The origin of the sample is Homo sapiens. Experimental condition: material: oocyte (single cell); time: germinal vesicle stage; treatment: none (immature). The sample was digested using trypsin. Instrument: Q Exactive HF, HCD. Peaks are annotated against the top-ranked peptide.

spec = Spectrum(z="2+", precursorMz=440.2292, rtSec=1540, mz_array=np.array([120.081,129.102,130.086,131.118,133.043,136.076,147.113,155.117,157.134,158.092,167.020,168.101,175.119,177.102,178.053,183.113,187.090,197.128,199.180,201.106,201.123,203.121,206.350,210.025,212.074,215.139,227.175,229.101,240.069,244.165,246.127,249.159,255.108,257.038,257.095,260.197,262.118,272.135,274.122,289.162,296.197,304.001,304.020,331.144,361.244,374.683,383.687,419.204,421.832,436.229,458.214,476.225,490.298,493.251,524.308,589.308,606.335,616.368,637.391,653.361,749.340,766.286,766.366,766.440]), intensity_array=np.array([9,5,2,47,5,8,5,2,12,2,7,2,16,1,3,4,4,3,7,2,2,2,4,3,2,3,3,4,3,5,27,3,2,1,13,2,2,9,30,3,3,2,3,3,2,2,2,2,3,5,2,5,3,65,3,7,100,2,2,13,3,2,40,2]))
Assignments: 175.119 -> y1 +R | 289.162 -> y2 +N | 436.229 -> y3 +F | 493.251 -> y4 +G | 606.335 -> y5 +L | 766.366 -> y6 +C[Carbamidomethyl] | 383.687 -> y6(2+) | 274.122 -> b2 +LC[Carbamidomethyl] | 158.092 -> y1-17 | 272.135 -> y2-17 | 419.204 -> y3-17 | 476.225 -> y4-17 | 589.308 -> y5-17 | 749.340 -> y6-17 | 246.127 -> a2 | 262.118 -> internal FN | 331.144 -> internal C[Carbamidomethyl]LG | 120.081 -> imm F | 133.043 -> imm C(cam)
Peptide call: LC[Carbamidomethyl]LGFNR
Confidence in the match: 0.99
Not ruled out: none in contention
Formula: C38H62N12O10S | Theoretical neutral mass: 878.4433 Da | Precursor mass error: +0.7 ppm | Matched intensity: 62% | Bonds covered: 6 of 6 | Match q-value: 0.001 | Source protein: NACHT, LRR and PYD domains-containing protein 13 (NLRP13, Q86W25) | Species: Homo sapiens | Measured neutral mass: 878.444 Da